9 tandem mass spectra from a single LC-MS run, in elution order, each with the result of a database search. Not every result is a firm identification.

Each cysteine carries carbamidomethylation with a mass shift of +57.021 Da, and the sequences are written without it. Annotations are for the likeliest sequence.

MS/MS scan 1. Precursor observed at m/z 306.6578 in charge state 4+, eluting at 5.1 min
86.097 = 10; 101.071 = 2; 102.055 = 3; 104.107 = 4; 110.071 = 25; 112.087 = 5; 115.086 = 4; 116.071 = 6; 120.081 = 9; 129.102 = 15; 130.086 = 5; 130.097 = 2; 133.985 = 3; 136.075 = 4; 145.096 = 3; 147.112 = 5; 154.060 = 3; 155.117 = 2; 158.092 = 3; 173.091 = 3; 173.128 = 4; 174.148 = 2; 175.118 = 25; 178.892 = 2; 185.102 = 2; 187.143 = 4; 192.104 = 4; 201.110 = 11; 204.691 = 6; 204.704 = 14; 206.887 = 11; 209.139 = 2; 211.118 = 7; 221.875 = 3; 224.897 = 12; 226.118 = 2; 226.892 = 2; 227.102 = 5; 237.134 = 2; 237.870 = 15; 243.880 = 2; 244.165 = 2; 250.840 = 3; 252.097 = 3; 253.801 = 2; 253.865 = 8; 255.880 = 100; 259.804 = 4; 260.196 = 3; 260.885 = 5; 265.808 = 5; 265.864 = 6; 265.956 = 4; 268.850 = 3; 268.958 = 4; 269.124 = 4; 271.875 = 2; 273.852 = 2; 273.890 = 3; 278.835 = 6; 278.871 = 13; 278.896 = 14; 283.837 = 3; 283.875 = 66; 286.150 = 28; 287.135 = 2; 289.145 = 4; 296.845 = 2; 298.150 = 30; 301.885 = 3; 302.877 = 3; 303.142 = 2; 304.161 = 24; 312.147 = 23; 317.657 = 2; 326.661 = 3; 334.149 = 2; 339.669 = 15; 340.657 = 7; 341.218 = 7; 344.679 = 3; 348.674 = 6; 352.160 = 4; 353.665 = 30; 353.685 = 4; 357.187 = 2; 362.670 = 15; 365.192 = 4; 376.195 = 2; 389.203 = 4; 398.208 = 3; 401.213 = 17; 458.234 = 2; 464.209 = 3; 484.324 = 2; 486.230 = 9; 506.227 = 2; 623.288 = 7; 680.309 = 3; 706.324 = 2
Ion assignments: no ion series assigned
Candidate sequences: no peptide assigned
Observed mass: 1222.602 Da

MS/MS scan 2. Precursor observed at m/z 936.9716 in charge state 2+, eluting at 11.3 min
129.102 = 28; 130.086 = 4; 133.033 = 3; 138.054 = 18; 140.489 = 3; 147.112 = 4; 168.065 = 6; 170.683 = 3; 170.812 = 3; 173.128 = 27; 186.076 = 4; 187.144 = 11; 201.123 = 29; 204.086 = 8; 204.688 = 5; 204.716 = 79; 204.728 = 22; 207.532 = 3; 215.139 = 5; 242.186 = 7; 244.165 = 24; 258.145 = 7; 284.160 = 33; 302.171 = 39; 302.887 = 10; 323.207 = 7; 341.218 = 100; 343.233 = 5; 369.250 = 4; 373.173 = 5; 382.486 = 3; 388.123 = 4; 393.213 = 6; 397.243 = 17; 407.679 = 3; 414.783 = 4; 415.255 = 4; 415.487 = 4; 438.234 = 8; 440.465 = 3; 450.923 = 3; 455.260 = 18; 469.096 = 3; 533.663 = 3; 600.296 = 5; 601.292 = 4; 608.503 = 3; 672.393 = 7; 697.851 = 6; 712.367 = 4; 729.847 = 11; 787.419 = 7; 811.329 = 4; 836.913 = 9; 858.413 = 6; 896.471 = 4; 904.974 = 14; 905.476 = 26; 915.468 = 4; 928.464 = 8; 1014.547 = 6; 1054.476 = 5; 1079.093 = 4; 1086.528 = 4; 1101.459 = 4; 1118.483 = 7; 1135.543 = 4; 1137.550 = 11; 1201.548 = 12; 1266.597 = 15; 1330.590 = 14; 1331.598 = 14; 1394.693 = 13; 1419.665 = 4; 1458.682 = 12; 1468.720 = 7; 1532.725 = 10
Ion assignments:
  129.102 y1-H2O
  130.086 y1-NH3
  147.112 y1
  173.128 a2
  187.144 int(TI-CO)
  201.123 b2
  215.139 int(TI)
  242.186 int(IK)
  244.165 y2
  258.145 int(KE)
  284.160 b3-H2O
  302.171 b3
  323.207 y3-H2O
  341.218 y3
  343.233 int(TIK)
  373.173 int(KED)
  397.243 b4-H2O
  415.255 b4
  438.234 y4-NH3
  455.260 y4
  672.393 b6
  697.851 y12-CH4SO++
  712.367 y6
  729.847 y12++
  787.419 b7
  836.913 y14++
  904.974 p-CH4SO++
  905.476 p-CH4SO++ iso1
  915.468 b8
  928.464 p-NH3++
  1014.547 b9
  1086.528 y9
  1137.550 y10-CH4SO
  1201.548 y10
  1266.597 y11-CH4SO
  1330.590 y11
  1331.598 y11 iso1
  1394.693 y12-CH4SO
  1458.682 y12
  1468.720 b13-CH4SO
  1532.725 b13
Candidate sequences:
  TVTIKEDQVM[+15.9949]Q[+0.9840]QNPPK [55%]
  TVTIKEDQVM[+15.9949]QQ[+0.9840]NPPK [40%]
Protein's organism: Mus musculus | Observed mass: 1871.929 Da

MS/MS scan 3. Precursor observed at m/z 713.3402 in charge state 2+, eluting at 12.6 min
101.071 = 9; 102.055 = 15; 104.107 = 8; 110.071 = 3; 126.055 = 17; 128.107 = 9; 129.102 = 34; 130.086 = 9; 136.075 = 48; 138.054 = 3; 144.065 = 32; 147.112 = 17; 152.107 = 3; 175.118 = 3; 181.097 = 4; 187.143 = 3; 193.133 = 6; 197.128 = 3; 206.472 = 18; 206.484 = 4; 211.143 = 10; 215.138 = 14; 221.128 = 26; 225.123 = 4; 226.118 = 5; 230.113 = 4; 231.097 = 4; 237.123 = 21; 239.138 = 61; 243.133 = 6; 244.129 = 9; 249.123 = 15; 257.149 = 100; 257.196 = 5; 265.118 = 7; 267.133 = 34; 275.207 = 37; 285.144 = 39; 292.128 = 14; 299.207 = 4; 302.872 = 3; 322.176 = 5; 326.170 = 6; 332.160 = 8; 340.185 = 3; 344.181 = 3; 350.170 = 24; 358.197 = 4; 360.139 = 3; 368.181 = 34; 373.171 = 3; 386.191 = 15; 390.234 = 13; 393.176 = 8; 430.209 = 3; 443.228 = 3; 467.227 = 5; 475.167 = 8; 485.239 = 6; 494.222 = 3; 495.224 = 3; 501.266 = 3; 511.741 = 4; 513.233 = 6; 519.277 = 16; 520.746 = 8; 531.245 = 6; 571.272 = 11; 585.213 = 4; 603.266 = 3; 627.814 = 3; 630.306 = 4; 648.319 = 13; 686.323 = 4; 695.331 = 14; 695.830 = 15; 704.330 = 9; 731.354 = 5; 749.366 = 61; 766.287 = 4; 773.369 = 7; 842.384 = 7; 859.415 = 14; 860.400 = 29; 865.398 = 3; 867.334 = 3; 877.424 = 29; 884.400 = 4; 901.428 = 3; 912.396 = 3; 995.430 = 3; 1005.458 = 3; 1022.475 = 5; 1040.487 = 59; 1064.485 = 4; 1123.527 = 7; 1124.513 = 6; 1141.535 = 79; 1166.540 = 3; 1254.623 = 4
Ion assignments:
  101.071 Imm-Q
  102.055 Imm-E
  129.102 y1-H2O
  130.086 y1-NH3
  136.075 Imm-Y
  144.065 a1
  147.112 y1
  187.143 int(LT-CO)
  197.128 int(LT-H2O)
  215.138 int(LT)
  230.113 int(QT)
  231.097 int(TE)
  237.123 int(TY-CO)
  244.129 int(DK)
  257.149 a2
  257.196 y2-H2O
  265.118 int(TY)
  267.133 b2-H2O
  275.207 y2
  285.144 b2
  292.128 int(YQ)
  358.197 a3
  360.139 int(TEE)
  368.181 b3-H2O
  373.171 int(EDK)
  386.191 b3
  390.234 y3
  393.176 int(TYQ)
  430.209 y7-H2O++
  475.167 int(TEED)
  494.222 int(TYQT)
  501.266 y4-H2O
  511.741 y8-H2O++
  519.277 y4
  520.746 y8++
  531.245 b4-H2O
  571.272 y9++
  627.814 y10++
  630.306 y5-H2O
  648.319 y5
  704.330 p-H2O++
  731.354 y6-H2O
  749.366 y6
  859.415 y7-H2O
  860.400 y7-NH3
  877.424 y7
  1022.475 y8-H2O
  1040.487 y8
  1123.527 y9-H2O
  1124.513 y9-NH3
  1141.535 y9
  1254.623 y10
Candidate sequences:
  [+42.0106]-ELTYQTEEDKK [85%]
  none of these [15%]
Backbone bonds with an ion: 10 of 10 | Protein's organism: Mus musculus | Observed mass: 1424.666 Da

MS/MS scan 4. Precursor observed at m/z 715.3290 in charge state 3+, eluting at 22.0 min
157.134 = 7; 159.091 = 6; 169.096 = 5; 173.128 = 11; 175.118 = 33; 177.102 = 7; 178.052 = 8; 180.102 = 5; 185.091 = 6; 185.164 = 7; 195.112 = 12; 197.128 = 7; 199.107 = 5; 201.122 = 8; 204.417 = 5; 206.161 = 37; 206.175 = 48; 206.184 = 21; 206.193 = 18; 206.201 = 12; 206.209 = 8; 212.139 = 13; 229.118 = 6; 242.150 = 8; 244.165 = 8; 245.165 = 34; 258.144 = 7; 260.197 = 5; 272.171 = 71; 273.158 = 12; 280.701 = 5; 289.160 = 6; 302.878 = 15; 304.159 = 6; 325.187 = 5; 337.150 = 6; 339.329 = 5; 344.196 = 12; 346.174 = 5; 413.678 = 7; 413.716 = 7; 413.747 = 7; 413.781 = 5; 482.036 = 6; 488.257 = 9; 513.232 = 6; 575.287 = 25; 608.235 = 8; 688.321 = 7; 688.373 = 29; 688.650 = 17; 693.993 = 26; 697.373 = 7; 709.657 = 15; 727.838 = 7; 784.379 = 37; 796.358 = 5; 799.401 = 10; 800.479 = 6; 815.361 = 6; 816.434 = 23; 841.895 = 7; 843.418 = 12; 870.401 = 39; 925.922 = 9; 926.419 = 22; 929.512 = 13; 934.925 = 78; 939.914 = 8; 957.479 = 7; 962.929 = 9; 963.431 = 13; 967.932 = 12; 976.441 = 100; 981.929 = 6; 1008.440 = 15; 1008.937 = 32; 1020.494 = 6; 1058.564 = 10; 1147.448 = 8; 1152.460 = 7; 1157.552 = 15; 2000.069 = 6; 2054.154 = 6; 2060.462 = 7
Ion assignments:
  173.128 int(LS-CO)
  175.118 y1
  201.122 int(LS)
  212.139 b2-CH4SO
  229.118 int(DL)
  242.150 int(IQ)
  289.160 y2
  337.150 b6-NH3++
  488.257 y4
  513.232 b5-CH4SO
  575.287 y5
  608.235 b10++
  688.373 y6
  693.993 p-CH4SO+++
  709.657 p-NH3+++
  727.838 y12++
  784.379 y13++
  799.401 y7-NH3
  816.434 y7
  841.895 y14++
  870.401 y15++
  925.922 y16-H2O++
  926.419 y16-NH3++
  929.512 y8
  934.925 y16++
  976.441 b17-H2O++
  1008.440 y17++
  1008.937 y17++ iso1
  1058.564 y9
Candidate sequences:
  KM[+15.9949]EGDLNEMEIQLSQANR and a sodium ion in place of a proton (+21.982 Da), position not fixed by the fragments [75%]
  KMEGDLNEM[+15.9949]EIQLSQANR with a sodium ion in place of a proton (+21.982 Da); the site is not settled [15%]
Observed mass: 2142.965 Da

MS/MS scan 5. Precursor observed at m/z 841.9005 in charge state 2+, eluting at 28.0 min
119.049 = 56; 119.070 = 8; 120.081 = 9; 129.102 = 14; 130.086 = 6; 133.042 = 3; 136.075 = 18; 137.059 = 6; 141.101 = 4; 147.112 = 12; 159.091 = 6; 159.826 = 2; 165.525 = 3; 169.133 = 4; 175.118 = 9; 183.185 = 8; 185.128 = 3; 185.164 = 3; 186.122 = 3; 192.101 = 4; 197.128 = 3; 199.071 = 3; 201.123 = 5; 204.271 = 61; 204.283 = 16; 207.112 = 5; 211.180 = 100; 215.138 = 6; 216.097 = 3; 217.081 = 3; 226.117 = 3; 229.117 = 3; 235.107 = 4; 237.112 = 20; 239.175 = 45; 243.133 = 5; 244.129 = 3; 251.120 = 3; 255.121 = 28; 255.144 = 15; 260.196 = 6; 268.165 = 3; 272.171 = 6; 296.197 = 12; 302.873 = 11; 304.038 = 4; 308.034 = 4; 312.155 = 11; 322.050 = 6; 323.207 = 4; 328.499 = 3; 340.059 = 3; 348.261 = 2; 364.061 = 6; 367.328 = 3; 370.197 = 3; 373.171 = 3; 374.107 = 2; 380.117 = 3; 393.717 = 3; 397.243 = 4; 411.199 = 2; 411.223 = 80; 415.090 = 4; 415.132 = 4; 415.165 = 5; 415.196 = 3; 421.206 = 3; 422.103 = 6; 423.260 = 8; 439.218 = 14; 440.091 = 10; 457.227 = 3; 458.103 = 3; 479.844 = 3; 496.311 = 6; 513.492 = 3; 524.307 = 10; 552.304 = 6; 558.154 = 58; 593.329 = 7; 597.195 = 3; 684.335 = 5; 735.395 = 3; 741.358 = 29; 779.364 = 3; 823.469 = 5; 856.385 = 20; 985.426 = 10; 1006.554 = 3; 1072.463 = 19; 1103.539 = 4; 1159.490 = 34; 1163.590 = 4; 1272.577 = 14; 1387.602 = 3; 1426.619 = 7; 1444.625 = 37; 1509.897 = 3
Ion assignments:
  129.102 y1-H2O
  130.086 y1-NH3
  133.042 Imm-C(cam)
  136.075 Imm-Y
  147.112 y1
  199.071 int(SE-H2O)
  201.123 int(LS)
  211.180 a2
  217.081 int(SE)
  229.117 int(DL)
  239.175 b2
  260.196 y2
  296.197 b3
  373.171 int(GDLS)
  411.223 b4
  423.260 y3
  496.311 a5
  524.307 b5
  593.329 b6-H2O
  684.335 y5
  741.358 y6
  779.364 y14++
  856.385 y7
  985.426 y8
  1072.463 y9
  1159.490 b11
  1272.577 y11
  1387.602 y12
  1426.619 y13-H2O
  1444.625 y13
Candidate sequences:
  [+26.0157]-VLGDLSSEDGCTYLK [80%]
  none of these [20%]
Observed mass: 1681.786 Da

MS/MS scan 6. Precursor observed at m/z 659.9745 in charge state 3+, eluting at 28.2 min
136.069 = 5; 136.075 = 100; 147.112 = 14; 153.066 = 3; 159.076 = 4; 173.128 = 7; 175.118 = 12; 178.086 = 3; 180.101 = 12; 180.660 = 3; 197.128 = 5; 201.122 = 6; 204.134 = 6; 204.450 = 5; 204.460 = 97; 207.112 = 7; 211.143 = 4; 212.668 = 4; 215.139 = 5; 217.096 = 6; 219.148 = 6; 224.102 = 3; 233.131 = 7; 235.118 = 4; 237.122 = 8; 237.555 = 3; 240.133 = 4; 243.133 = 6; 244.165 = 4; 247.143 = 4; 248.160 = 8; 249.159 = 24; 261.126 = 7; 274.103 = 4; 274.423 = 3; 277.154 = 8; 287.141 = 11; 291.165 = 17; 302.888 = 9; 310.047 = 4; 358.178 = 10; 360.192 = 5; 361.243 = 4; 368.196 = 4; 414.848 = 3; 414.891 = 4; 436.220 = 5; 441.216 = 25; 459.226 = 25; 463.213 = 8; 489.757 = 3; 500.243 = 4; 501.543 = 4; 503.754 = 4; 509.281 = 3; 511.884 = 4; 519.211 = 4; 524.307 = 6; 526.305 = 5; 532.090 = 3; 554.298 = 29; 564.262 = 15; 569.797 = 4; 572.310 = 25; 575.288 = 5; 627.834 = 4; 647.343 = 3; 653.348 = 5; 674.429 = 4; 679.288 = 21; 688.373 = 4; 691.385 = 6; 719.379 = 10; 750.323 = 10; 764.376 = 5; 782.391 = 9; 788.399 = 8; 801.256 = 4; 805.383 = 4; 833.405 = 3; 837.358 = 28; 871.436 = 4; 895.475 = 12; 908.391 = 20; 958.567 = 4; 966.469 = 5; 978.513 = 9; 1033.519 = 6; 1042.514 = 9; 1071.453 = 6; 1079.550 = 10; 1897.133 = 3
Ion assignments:
  136.075 Imm-Y
  147.112 y1
  159.076 int(AS)
  197.128 int(TL-H2O)
  204.134 y2
  215.139 int(TL)
  274.103 int(SAD)
  287.141 b2
  291.165 y3
  358.178 b3
  441.216 b4-H2O
  459.226 b4
  463.213 y5
  554.298 b5-H2O
  564.262 y6
  572.310 b5
  679.288 y7
  691.385 a6
  719.379 b6
  750.323 y8
  788.399 b7-H2O
  837.358 y9
  908.391 y10
  1071.453 y11
Candidate sequences:
  [+42.0106]-LMATLFSTYASADTGDSGK [90%]
Backbone bonds with an ion: 15 of 18 | Protein's organism: Mus musculus | Observed mass: 1976.902 Da

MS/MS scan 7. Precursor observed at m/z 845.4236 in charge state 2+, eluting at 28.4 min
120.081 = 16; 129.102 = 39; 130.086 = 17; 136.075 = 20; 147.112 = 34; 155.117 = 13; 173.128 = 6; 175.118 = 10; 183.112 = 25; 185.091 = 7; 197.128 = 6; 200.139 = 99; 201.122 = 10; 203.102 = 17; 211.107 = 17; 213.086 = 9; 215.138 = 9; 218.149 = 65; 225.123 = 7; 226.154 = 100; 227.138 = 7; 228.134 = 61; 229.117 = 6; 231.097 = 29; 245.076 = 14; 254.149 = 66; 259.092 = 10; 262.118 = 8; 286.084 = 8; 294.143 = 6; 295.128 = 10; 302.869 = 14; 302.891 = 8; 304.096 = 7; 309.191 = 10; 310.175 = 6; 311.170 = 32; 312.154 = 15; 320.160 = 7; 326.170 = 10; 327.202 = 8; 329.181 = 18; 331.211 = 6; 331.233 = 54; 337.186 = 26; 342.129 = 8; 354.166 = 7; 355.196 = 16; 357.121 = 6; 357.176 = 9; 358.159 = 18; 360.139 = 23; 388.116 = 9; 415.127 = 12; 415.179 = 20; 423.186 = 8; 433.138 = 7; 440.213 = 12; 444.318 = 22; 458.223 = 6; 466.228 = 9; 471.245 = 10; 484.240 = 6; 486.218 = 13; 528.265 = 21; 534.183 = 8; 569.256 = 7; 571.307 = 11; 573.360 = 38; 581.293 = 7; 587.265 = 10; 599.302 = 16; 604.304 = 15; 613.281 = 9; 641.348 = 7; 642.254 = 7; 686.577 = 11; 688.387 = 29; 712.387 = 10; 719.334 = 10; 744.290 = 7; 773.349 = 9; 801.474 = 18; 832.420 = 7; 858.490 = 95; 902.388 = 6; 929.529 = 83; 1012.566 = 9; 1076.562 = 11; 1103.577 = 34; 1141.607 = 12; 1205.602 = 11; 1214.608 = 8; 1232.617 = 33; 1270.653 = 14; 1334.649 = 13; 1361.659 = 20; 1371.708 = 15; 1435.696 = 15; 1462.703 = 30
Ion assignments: no ion series assigned
Candidate sequences: no confident match
Observed mass: 1688.833 Da

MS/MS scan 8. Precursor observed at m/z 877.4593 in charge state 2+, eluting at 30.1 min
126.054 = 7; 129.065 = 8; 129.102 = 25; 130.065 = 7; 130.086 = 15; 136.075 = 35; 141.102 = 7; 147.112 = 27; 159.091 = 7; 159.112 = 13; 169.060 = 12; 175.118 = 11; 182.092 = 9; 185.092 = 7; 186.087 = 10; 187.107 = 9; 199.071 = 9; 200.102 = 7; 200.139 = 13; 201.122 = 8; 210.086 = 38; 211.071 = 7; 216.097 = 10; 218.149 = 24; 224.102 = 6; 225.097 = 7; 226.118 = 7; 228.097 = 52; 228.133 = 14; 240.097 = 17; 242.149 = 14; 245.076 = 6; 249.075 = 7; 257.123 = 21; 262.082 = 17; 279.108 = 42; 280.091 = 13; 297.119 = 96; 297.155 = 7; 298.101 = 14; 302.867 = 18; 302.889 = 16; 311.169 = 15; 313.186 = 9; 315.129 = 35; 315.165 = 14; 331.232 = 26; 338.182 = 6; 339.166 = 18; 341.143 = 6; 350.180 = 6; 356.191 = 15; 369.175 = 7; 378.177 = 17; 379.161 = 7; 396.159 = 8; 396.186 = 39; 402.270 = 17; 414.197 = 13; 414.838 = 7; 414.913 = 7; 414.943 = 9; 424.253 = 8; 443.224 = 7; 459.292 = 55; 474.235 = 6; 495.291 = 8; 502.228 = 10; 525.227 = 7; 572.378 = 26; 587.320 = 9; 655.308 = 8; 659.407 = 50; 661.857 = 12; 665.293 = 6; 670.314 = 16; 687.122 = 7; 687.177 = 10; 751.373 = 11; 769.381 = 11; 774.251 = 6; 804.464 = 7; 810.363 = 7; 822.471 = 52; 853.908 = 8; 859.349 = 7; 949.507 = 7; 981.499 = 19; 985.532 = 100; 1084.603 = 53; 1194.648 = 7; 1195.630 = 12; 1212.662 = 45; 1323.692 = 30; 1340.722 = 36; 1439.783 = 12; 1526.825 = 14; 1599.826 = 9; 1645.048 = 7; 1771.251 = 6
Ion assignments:
  129.065 int(GA)
  129.102 y1-H2O
  130.086 y1-NH3
  136.075 Imm-Y
  147.112 y1
  159.112 int(SV-CO)
  187.107 int(SV)
  200.102 a2
  200.139 y2-H2O
  201.122 y2-NH3
  210.086 b2-H2O
  211.071 b2-NH3
  216.097 int(QS)
  218.149 y2
  228.097 b2
  228.133 int(VQ)
  242.149 int(IGA)
  257.123 int(QQ)
  297.119 b3-H2O
  297.155 int(QSV-H2O)
  298.101 b3-NH3
  313.186 int(GALA)
  315.129 b3
  315.165 int(QSV)
  331.232 y3
  356.191 int(VQQ)
  396.186 b4-H2O
  402.270 y4
  414.197 b4
  443.224 int(QSVQ)
  459.292 y5
  525.227 b5-NH3
  572.378 y6
  659.407 y7
  661.857 y12-H2O++
  670.314 b6
  751.373 b7-H2O
  769.381 b7
  804.464 y8-H2O
  822.471 y8
  985.532 y9
  1084.603 y10
  1194.648 y11-H2O
  1195.630 y11-NH3
  1212.662 y11
  1323.692 y12-NH3
  1340.722 y12
  1439.783 y13
  1526.825 y14
Candidate sequences:
  [+42.0106]-GQSVQQVYYSIGALAK [65%]
  none of these [35%]
Observed mass: 1752.904 Da

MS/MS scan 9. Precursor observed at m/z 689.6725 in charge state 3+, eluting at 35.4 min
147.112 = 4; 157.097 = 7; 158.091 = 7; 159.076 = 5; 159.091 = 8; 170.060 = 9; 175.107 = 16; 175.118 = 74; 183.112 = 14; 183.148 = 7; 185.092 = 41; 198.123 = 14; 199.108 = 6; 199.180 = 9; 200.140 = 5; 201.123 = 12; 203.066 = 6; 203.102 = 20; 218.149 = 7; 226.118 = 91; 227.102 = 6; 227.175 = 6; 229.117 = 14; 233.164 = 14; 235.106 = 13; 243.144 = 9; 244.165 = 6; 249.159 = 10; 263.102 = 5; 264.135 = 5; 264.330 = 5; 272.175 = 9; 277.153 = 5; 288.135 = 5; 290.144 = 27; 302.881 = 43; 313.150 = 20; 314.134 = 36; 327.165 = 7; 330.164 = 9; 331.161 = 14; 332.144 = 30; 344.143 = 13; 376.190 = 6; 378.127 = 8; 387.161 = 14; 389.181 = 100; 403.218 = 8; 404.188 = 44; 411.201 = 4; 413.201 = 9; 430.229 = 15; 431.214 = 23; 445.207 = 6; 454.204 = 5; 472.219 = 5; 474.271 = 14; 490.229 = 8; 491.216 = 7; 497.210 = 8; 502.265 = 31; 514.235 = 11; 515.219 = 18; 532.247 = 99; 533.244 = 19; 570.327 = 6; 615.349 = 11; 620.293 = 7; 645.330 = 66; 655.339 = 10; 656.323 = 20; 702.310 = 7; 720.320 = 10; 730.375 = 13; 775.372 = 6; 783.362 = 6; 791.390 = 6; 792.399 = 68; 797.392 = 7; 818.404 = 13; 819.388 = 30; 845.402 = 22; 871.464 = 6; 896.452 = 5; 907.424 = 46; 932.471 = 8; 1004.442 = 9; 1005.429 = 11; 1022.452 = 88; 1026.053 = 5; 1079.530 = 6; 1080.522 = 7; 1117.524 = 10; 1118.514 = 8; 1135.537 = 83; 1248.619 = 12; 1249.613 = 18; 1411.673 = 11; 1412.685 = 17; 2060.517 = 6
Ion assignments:
  158.091 y1-NH3
  175.107 a2
  175.118 y1
  185.092 b2-H2O
  199.108 int(PQ[+0.9840]-CO)
  199.180 int(IL-CO)
  201.123 int(LD-CO)
  203.102 b2
  227.102 int(PQ[+0.9840])
  227.175 int(IL)
  229.117 int(LD)
  235.106 int(DF-CO)
  249.159 int(YI-CO)
  263.102 int(DF)
  277.153 int(YI)
  290.144 y2
  313.150 b3-H2O
  314.134 b3-NH3
  331.161 b3
  344.143 int(LDD)
  378.127 int(DDF)
  387.161 y3-NH3
  404.188 y3
  413.201 b4-NH3
  430.229 b4
  445.207 y7-H2O++
  491.216 int(LDDF)
  514.235 y4-H2O
  515.219 y4-NH3
  532.247 y4
  645.330 y5
  656.323 b6
  775.372 y6-NH3
  791.390 a7
  792.399 y6
  819.388 b7
  907.424 y7
  932.471 b8
  1004.442 y8-H2O
  1005.429 y8-NH3
  1022.452 y8
  1117.524 y9-H2O
  1118.514 y9-NH3
  1135.537 y9
  1248.619 y10
  1249.613 y10 iso1
  1411.673 y11
  1412.685 y11 iso1
Candidate sequences:
  TTQVPQ[+0.9840]YILDDFIQNDR [55%]
  TTQ[+0.9840]VPQYILDDFIQNDR [30%]
  none of these [15%]
Protein's organism: Mus musculus | Observed mass: 2065.996 Da

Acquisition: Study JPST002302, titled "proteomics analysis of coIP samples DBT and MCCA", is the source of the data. The sample was prepared from Mus musculus. Recorded for this sample: treatment: anti-MCCA antibody pull-down. Proteolysis: trypsin. Fragmentation was carried out by HCD, with Q Exactive as the instrument.